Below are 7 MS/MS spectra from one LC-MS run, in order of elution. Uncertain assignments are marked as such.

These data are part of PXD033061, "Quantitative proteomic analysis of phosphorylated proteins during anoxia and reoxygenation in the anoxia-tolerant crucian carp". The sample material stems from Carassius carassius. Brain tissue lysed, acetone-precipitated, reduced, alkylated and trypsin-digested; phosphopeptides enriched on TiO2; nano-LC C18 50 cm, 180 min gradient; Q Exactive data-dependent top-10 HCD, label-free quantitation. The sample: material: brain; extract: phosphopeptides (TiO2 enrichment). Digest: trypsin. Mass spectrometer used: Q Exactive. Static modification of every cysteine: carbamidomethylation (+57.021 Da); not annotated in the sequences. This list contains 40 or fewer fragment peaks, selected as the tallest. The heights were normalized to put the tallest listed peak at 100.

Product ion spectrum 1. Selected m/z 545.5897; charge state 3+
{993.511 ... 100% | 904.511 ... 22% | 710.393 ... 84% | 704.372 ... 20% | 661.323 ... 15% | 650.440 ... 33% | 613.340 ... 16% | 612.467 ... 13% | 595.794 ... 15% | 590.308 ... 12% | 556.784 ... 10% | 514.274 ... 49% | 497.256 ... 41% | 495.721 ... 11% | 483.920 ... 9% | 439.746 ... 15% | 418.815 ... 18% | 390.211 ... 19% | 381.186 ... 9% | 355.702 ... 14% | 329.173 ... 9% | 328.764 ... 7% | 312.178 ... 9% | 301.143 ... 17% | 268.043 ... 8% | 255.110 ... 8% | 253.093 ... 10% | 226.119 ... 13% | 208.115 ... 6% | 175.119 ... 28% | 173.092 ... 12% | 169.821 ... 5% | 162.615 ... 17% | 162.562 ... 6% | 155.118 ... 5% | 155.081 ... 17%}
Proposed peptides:
#1 ATANSVDVS[Phospho]PVTTHR (firm)
Mods: phosphorylation on S9
Backbone bonds with an ion: 6 of 14
Neutral mass: 1633.747 Da
Peak assignments: y1 = 175.119, y2 = 312.178, y4 = 514.274, y5 = 613.340, y6 = 710.393, y6^2 = 355.702, b2 = 173.092, y7-H3PO4^2 = 390.211, y8-H3PO4^2 = 439.746, y9-H3PO4 = 993.511, y11-H3PO4^2 = 590.308, b2-H2O = 155.081, b3-H2O = 226.119

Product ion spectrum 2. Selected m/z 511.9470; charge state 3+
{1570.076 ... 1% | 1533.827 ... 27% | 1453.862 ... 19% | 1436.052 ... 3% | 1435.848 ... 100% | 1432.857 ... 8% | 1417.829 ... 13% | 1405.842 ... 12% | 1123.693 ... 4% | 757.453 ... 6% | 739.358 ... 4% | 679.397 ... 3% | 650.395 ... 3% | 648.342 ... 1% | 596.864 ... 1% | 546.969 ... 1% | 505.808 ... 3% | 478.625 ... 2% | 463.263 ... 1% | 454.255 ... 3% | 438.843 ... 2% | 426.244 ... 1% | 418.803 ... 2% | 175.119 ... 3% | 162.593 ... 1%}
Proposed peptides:
#1 RSS[Phospho]LPRPASILTR (fair)
#2 RS[Phospho]SLPRPASILTR (speculative)
Neutral mass: 1532.819 Da
Peak assignments, taking the likeliest candidate: y1 = 175.119, y7 = 757.453, y9^2 = 505.808, y10 = 1123.693, y11-H3PO4^2 = 596.864, b4-H3PO4 = 426.244, b6-H3PO4 = 679.397, p = 1533.827

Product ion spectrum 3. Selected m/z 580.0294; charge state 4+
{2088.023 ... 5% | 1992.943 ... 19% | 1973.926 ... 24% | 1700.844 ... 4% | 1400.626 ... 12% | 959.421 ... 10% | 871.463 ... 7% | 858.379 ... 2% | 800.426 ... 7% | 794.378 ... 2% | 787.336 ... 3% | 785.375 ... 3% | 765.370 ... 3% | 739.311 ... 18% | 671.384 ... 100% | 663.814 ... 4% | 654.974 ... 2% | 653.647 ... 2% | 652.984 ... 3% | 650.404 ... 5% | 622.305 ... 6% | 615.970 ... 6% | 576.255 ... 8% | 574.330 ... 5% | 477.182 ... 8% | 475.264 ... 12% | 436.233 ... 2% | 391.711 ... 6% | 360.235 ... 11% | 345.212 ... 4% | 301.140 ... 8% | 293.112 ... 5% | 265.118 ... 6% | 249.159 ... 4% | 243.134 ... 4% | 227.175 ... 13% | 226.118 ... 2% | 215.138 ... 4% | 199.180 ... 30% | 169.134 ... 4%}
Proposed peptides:
#1 LLEYLDKTSS[Phospho]SEAEPVDKGR (speculative)
#2 LLEYLDKTS[Phospho]SSEAEPVDKGR (speculative)
#3 LLEYLDKTSSS[Phospho]EAEPVDKGR (speculative)
Neutral mass: 2316.088 Da
Peak assignments, taking the likeliest candidate: y3 = 360.235, y4 = 475.264, y5 = 574.330, y6 = 671.384, y7 = 800.426, y8 = 871.463, y8^2 = 436.233, b2 = 227.175, y7-H2O^2 = 391.711, y15-H3PO4^2 = 794.378, y16-H3PO4 = 1700.844, y18-H3PO4 = 1992.943, a2 = 199.180, int LE-CO = 215.138, int LE = 243.134, int EY-CO = 265.118, int EY = 293.112

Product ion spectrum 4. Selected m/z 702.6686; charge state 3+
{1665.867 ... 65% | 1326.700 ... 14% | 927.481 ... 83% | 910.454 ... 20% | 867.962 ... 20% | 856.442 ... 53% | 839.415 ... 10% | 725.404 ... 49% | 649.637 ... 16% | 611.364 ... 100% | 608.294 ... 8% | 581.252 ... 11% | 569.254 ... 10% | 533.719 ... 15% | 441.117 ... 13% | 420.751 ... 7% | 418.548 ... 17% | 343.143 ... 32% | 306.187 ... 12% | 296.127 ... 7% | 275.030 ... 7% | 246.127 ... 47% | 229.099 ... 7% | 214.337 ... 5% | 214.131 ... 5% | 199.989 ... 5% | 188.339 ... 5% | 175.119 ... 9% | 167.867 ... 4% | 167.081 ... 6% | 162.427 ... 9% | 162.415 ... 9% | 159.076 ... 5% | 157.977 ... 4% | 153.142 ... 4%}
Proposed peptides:
#1 CIS[Phospho]PELANTIAMNPGGRPK (good)
Mods: phosphorylation on S3
Backbone bonds with an ion: 6 of 18
Neutral mass: 2104.984 Da
Peak assignments: y6 = 611.364, y6^2 = 306.187, y7 = 725.404, y8 = 856.442, y9 = 927.481, y13 = 1326.700, y16 = 1665.867, b3 = 441.117, y8-NH3 = 839.415, y9-NH3 = 910.454, y17-H3PO4^2 = 867.962, b3-H3PO4 = 343.143, a2 = 246.127, int GR = 214.131

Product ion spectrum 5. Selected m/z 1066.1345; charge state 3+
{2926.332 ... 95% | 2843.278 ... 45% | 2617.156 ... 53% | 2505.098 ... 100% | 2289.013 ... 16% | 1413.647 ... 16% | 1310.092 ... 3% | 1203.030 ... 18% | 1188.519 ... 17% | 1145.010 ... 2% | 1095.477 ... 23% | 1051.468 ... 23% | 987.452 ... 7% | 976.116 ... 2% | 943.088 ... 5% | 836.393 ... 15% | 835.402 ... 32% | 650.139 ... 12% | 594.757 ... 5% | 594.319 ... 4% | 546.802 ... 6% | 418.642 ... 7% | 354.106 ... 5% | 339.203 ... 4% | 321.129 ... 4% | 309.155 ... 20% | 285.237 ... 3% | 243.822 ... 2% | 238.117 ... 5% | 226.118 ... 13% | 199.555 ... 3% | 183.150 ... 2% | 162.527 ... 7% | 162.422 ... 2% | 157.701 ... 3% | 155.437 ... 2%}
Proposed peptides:
#1 ATT[Phospho]PQLTDVSEDLDQQSVHSEPEEAFSR (fair)
#2 AT[Phospho]TPQLTDVSEDLDQQSVHSEPEEAFSR (speculative)
Neutral mass: 3195.382 Da
Peak assignments, taking the likeliest candidate: y7 = 835.402, y9 = 1051.468, y10 = 1188.519, y10^2 = 594.757, y17^2 = 987.452, y19^2 = 1095.477, y20 = 2289.013, y20^2 = 1145.010, y22 = 2505.098, y25 = 2843.278, b3 = 354.106, y25-NH3^2 = 1413.647, y26-H3PO4 = 2926.332, b6-H3PO4 = 594.319, b24-H3PO4^2 = 1310.092, int PQ = 226.118, int PQL = 339.203

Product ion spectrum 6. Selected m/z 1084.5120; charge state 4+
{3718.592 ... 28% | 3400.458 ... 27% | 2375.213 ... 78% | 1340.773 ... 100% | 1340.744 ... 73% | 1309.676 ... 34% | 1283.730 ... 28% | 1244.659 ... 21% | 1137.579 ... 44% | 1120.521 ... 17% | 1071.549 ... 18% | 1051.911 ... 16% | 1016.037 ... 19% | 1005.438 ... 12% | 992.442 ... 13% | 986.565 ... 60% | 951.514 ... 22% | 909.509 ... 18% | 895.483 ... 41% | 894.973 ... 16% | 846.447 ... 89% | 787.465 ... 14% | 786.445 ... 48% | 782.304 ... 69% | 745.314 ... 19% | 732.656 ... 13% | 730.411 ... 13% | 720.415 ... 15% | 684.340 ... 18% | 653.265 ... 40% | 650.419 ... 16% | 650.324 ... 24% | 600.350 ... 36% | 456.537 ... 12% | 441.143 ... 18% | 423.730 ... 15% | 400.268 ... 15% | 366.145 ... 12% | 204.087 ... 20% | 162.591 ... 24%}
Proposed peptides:
#1 S[Phospho]RTLDEPLS[Phospho]ETDTLELTDQELFSDVGPSITVSVAEKPR (speculative)
#2 SRT[Phospho]LDEPLS[Phospho]ETDTLELTDQELFSDVGPSITVSVAEKPR (speculative)
#3 SRT[Phospho]LDEPLSETDT[Phospho]LELTDQELFSDVGPSITVSVAEKPR (speculative)
#4 SRT[Phospho]LDEPLSET[Phospho]DTLELTDQELFSDVGPSITVSVAEKPR (speculative)
Neutral mass: 4334.019 Da
Peak assignments, taking the likeliest candidate: y3 = 400.268, y5 = 600.350, y7 = 786.445, y9 = 986.565, y12 = 1283.730, y13 = 1340.744, y14^2 = 720.415, y17^2 = 894.973, y18^2 = 951.514, y19^2 = 1016.037, y21^2 = 1137.579, y22 = 2375.213, y23^2 = 1244.659, b5 = 653.265, b6 = 782.304, b8 = 992.442, y20-NH3^2 = 1071.549, b6-H3PO4 = 684.340, b33-NH3 = 3718.592

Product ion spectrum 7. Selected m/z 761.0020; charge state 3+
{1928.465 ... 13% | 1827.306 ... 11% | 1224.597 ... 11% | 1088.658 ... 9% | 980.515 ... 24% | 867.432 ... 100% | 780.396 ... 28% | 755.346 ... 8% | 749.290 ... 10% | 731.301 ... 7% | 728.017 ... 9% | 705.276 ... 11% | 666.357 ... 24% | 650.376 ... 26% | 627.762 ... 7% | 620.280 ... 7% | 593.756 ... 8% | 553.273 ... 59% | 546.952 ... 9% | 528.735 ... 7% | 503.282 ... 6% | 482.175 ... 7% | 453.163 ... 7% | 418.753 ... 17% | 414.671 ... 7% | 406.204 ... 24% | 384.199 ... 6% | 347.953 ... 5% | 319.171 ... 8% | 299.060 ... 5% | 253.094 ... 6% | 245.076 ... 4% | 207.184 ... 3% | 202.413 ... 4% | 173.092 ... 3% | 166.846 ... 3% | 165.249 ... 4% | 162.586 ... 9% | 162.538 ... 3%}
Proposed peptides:
#1 GSRT[Phospho]PTS[Phospho]PLDELSNLFSSGR (tentative)
#2 GS[Phospho]RTPTS[Phospho]PLDELSNLFSSGR (speculative)
#3 GSRT[Phospho]PT[Phospho]SPLDELSNLFSSGR (speculative)
#4 GS[Phospho]RTPT[Phospho]SPLDELSNLFSSGR (speculative)
Neutral mass: 2279.984 Da
Peak assignments, taking the likeliest candidate: y3 = 319.171, y4 = 406.204, y5 = 553.273, y6 = 666.357, y7 = 780.396, y8 = 867.432, y9 = 980.515, y11 = 1224.597, b4 = 482.175, b4-H3PO4 = 384.199, b7-H3PO4 = 749.290, int DE = 245.076